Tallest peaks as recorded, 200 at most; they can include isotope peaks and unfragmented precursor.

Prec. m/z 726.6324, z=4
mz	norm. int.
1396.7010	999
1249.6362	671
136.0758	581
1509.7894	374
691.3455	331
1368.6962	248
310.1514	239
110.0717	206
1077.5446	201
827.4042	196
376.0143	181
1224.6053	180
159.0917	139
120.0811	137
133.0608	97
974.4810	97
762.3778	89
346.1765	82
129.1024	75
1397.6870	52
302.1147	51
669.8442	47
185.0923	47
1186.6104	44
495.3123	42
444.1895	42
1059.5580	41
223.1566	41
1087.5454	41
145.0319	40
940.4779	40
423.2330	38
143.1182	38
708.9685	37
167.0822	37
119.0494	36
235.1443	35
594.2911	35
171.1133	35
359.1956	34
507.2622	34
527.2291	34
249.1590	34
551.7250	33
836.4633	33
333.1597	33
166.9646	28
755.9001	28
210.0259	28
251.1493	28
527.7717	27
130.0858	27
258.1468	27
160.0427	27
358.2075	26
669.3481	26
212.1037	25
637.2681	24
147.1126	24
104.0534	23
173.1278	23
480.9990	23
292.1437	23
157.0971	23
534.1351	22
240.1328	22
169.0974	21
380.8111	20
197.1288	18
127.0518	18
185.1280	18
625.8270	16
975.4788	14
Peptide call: TAHISGLRPSNDFIVYLSGLAPSMQTK [strong]
PTMs: none; Chemical formula: C129H207N35O39S; Bond coverage: 11 of 26; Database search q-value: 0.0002; Observed mass: 2902.500 Da; Order taken from the database: T1-H3, S5-R8, P9-D12, V15-L20, M24-T26
Peaks accounted for: 1396.7010: b13; 1249.6362: b12; 136.0758: Imm-Y; 1509.7894: b14; 691.3455: y6; 1368.6962: a13; 310.1514: b3; 110.0717: Imm-H; 120.0811: Imm-F; 762.3778: y7; 346.1765: y6 2+; 129.1024: y1-H2O; 185.0923: internal-PS; 444.1895: internal-PSMQ; 223.1566: internal-HI-CO; 423.2330: b4; 143.1182: internal-GL-CO; 167.0822: internal-PS-H2O; 594.2911: y5; 171.1133: internal-GL; 359.1956: y3-NH3; 507.2622: y4; 836.4633: b8; 251.1493: internal-HI; 130.0858: y1-NH3; 258.1468: internal-ISG; 358.2075: y3-H2O; 147.1126: y1; 104.0534: Imm-M; 292.1437: b3-H2O; 157.0971: internal-PS-CO; 240.1328: internal-ISG-H2O; 169.0974: internal-AP; 185.1280: internal-LA

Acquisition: Digestion was done with trypsin. The measurements were made on Q Exactive HF.